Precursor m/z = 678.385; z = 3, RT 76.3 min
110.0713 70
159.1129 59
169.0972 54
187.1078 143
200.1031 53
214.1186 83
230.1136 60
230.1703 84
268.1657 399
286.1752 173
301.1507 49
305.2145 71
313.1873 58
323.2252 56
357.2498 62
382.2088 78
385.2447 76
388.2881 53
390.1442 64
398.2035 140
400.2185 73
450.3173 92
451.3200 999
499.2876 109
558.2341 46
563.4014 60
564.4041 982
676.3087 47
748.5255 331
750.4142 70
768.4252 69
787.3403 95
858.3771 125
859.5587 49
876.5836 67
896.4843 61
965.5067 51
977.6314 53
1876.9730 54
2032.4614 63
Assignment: VSVVNPTAQC(cam)TQALLK(tmtpro) (almost certain)
Modified residues: carbamidomethylation on C10 and a TMTpro tag on K16; Monoisotopic mass: 2032.1312 Da; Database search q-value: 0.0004; Protein match: Glypican 4 (Gpc4, Q642B0); Observed mass: 2032.133 Da; Order taken from the database: V1-S2, P6-A8, A13-L14
Fragment ions: a2 159.1129, b2-H2O 169.0972, b2 187.1078, int(AQ) 200.1031, int(VN) 214.1186, int(TQ) 230.1136, b3-H2O 268.1657, b3 286.1752, int(TAQ) 301.1507, cleaved tag 305.2145, int(VVN) 313.1873, a4 357.2498, b4 385.2447, int(QC(cam)T) 390.1442, int(PTAQ) 398.2035, int(SVVN) 400.2185, y1 451.3200, b5 499.2876, int(PTAQC(cam)) 558.2341, y2 564.4041, y4 748.5255, b8-H2O 750.4142, b8 768.4252, y5-NH3 859.5587, y5 876.5836, b9 896.4843, y6 977.6314

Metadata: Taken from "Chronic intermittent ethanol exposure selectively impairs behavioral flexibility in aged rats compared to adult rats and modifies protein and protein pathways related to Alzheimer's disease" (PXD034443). The origin of the sample is Rattus norvegicus. Recorded for this sample: material: hippocampus; time: young adult (8 weeks old at start); tmt mix: ethanol gavage and water gavage rats; fraction: 3. Peptides were produced with trypsin as the protease. Measurements were performed with Q Exactive HF as the instrument.